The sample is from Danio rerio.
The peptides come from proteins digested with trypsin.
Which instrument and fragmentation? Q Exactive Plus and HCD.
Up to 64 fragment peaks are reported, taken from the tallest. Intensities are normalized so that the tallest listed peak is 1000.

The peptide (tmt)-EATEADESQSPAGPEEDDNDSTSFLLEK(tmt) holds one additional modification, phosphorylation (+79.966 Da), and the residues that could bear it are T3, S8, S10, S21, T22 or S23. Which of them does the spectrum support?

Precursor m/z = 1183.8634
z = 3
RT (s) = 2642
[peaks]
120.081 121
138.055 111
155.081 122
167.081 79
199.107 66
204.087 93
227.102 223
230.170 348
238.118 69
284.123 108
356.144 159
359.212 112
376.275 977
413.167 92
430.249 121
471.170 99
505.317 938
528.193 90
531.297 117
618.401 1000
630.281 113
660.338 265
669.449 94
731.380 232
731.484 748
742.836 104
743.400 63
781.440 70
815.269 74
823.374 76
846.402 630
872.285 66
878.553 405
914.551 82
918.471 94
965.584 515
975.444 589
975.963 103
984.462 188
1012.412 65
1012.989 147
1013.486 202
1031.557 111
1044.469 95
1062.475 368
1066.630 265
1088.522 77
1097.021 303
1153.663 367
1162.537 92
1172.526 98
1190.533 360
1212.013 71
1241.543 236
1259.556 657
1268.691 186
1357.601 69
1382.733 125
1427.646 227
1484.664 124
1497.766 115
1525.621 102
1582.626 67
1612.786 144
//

The site of modification is S10; the peptide is (tmt)-EATEADESQS(ph)PAGPEEDDNDSTSFLLEK(tmt). Evidence: b8 at 1062.475 and b9 at 1190.533. Fits S10. Does not fit S8. The ion evidence from b6 at 846.402, b8 at 1062.475 and b9 at 1190.533 matches a modified S10 and not a modification on T3. Evidence: y15++ at 984.462, y18++ at 1097.021 and y8 at 1153.663. Fits S10. Does not fit S21.

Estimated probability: 99%
Annotated peaks:
ion	m/z
y1	376.275
y2	505.317
y3	618.401
y4	731.484
y5	878.553
y6	965.584
y7	1066.630
y8	1153.663
y9	1268.691
y10	1382.733
y11	1497.766
y12	1612.786
y15++	984.462
y18++	1097.021
b1	359.212
b2	430.249
b3	531.297
b4	660.338
b5	731.380
b6	846.402
b7	975.444
b8	1062.475
b9	1190.533
b12	1525.621
b8-H2O	1044.469
b9-H2O	1172.526
b10-H3PO4	1259.556
b12-H3PO4	1427.646
b13-H3PO4	1484.664
a9	1162.537
GP internal	155.081
PE-CO internal	199.107
PE internal	227.102
GPE internal	284.123
PEE internal	356.144
GPEE internal	413.167
PEED internal	471.170
imm F	120.081
whole tag	230.170